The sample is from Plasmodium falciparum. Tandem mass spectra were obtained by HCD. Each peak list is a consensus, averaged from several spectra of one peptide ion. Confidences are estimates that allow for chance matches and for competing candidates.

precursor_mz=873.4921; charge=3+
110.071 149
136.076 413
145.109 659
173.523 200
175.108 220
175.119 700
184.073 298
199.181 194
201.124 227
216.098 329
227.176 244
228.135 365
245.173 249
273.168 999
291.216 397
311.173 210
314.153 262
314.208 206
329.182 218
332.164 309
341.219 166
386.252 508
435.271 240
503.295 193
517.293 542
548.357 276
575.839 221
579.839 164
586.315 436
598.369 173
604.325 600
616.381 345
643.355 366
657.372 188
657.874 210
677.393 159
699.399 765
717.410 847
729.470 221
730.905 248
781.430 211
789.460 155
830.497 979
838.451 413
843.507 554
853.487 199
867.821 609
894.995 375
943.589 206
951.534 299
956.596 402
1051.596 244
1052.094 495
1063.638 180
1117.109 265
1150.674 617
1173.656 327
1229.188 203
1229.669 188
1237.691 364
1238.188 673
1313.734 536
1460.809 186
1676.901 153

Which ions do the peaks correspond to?
y1 at 175.12; y3 at 435.27; y4 at 548.36; y5 at 677.39; y7 at 1063.64; y8 at 1150.67; y8 2+ at 575.84; y9 at 1313.73; y9 2+ at 657.37; y10 at 1460.81; y10 2+ at 730.91; y11 2+ at 781.43; y12 2+ at 838.45; y13 2+ at 895.00; y14 2+ at 951.53; y16 2+ at 1051.60; y17 2+ at 1117.11; y18 2+ at 1173.66; b1 at 273.17; b2 at 386.25; b3 at 517.29; b4 at 604.33; b5 at 717.41; b6 at 830.50; b4-H2O at 586.32; b5-H2O at 699.40; a1 at 245.17; precursor-NH3 3+ at 867.82; internal LI-CO at 199.18; internal SL at 201.12; internal NT at 216.10; internal LI at 227.18; internal IN at 228.14; internal INT-H2O at 311.17; internal LMS-H2O at 314.15; internal SLI at 314.21; internal INT at 329.18; internal LMS at 332.16; internal IIN at 341.22; immonium Y at 136.08; whole tag at 145.11; y9 2+ M+1 at 657.87; y16 2+ M+1 at 1052.09

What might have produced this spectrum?
[+144.1021]-QLMSLIINTFYSNK[+144.1021]EIFLR
Probability: 99%
Next best: none

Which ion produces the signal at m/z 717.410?
You are looking at b5 at m/z 717.410, which corresponds to the first 5 residues (QLMSL), charge 1+.

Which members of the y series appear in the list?
y1, y3, y4, y5, y7, y8, y9, y10, y11, y12, y13, y14, y16, y17 and y18.